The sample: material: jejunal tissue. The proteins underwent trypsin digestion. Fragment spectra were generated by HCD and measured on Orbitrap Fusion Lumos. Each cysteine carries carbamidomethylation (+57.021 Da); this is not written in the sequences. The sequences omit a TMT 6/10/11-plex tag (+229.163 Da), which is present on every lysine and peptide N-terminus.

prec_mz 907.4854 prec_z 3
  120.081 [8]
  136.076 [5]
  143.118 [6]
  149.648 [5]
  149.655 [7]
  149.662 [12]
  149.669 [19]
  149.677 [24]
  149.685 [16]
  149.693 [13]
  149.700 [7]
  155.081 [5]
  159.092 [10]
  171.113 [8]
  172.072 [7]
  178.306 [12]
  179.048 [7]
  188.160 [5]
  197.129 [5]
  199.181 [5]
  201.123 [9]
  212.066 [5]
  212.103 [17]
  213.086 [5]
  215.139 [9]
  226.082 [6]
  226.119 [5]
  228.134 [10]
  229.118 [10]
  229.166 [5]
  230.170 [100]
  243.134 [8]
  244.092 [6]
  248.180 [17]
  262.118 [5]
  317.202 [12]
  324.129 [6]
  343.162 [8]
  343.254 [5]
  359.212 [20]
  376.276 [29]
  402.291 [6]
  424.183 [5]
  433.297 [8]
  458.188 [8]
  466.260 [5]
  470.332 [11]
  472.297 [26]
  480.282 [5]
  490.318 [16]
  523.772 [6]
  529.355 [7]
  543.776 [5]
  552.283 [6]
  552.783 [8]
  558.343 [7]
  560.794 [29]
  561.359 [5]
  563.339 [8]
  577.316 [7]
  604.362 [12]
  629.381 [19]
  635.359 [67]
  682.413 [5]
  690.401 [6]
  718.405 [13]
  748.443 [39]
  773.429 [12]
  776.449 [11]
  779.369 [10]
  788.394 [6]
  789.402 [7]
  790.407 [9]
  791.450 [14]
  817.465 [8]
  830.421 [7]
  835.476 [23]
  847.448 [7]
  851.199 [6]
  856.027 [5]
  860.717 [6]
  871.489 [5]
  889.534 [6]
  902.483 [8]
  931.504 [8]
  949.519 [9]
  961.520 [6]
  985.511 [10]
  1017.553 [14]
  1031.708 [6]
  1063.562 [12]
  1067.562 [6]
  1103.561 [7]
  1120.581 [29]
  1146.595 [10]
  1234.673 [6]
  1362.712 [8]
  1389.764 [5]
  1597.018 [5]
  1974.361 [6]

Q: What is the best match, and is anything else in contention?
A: ELYLSNNGIEVIEGLENNNK (99%)

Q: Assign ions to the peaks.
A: imm. Y at 136.076, whole tag at 230.170, b1 at 359.212, y1 at 376.276, b2 at 472.297, y2 at 490.318, y3 at 604.362, b3 at 635.359, y4 at 718.405, b4 at 748.443, b5-H2O at 817.465, y5-NH3 at 830.421, b5 at 835.476, y5 at 847.448, b6-H2O at 931.504, b6 at 949.519, y7 at 1017.553, b7 at 1063.562, b8-NH3 at 1103.561, b8 at 1120.581, y8 at 1146.595, b10 at 1362.712